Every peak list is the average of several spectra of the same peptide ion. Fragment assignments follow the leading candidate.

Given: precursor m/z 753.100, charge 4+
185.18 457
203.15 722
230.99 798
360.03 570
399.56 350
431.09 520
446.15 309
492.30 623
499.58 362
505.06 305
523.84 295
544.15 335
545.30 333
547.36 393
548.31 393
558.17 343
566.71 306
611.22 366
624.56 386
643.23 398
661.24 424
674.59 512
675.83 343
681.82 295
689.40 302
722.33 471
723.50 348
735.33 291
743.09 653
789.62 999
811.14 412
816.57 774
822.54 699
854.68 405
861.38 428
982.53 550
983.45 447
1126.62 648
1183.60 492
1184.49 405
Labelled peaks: [(446.15, "y4"), (547.36, "y5"), (661.24, "y6"), (811.14, "y15^2+"), (861.38, "y16^2+"), (722.33, "y21^3+"), (1126.62, "y22^2+"), (789.62, "y23^3+"), (230.99, "b2"), (360.03, "b3"), (431.09, "b4"), (544.15, "b5"), (643.23, "b6"), (523.84, "b11^2+"), (982.53, "y18^2+ or y9")]
ID: TEEALVN[Deamidated]SSGGNQTHSLGDEPSHNTSLAR - low; TEEALVNSSGGNQTHSLGDEPSHN[Deamidated]TSLAR - very low; TEEALVNSSGGN[Deamidated]QTHSLGDEPSHNTSLAR - very low; TEEALVNSSGGNQ[Deamidated]THSLGDEPSHNTSLAR - very low
Localization is not certain.

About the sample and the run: Species of origin: Zea mays. Frag. method: HCD. The fragment scans are low resolution (about ±0.5 m/z).